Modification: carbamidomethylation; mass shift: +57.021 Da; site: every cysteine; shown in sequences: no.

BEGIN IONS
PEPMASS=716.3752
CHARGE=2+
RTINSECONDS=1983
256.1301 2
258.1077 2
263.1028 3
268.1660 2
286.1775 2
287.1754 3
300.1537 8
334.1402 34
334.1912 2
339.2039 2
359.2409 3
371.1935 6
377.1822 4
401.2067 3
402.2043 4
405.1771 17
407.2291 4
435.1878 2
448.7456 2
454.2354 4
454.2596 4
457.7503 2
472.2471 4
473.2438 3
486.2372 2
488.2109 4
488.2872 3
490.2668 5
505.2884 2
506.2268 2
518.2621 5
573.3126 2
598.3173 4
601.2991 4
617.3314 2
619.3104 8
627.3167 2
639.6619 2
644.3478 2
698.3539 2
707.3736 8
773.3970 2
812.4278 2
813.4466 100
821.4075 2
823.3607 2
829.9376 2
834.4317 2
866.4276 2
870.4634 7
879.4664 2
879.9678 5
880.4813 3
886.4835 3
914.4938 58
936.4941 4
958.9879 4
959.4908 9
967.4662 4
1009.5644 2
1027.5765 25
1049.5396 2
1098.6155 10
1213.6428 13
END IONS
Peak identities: y3 +ALR at 359.2409 | y4 +E at 488.2872 | y5 +E at 617.3314 | y7 +PV at 813.4466 | y7^2 at 407.2291 | y8 +T at 914.4938 | y8^2 at 457.7503 | y9 +L at 1027.5765 | y10 +A at 1098.6155 | y11 +D at 1213.6428 | b3 +AFD at 334.1402 | b4 +A at 405.1771 | b5 +L at 518.2621 | b6 +T at 619.3104 | y8-H2O^2 at 448.7456 | y9-H2O at 1009.5644 | y9-H2O^2 at 505.2884 | y11-H2O^2 at 598.3173 | b6-H2O at 601.2991 | b7-H2O at 698.3539 | a4 at 377.1822 | a5 at 490.2668 | p-H2O^2 at 707.3736 | int. FD at 263.1028 | int. ALT-H2O at 268.1660 | int. ALT at 286.1775 | int. DAL at 300.1537 | int. DALT at 401.2067
Proposed peptide: AFDALTPVEEALR (99%)
Mods: none; Calculated mass: 1430.7405 Da; Precursor mass error: -3.3 ppm; Bond coverage: 8 of 12; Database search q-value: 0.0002; Protein's organism: Myxococcus xanthus

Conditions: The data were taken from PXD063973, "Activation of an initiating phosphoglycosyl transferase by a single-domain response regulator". The sample under study is from Myxococcus xanthus DK 1622. Sample details: strain: DK1622 background; material: cells. Digestion of the proteins employed trypsin. Acquired on Orbitrap Exploris 480 with HCD.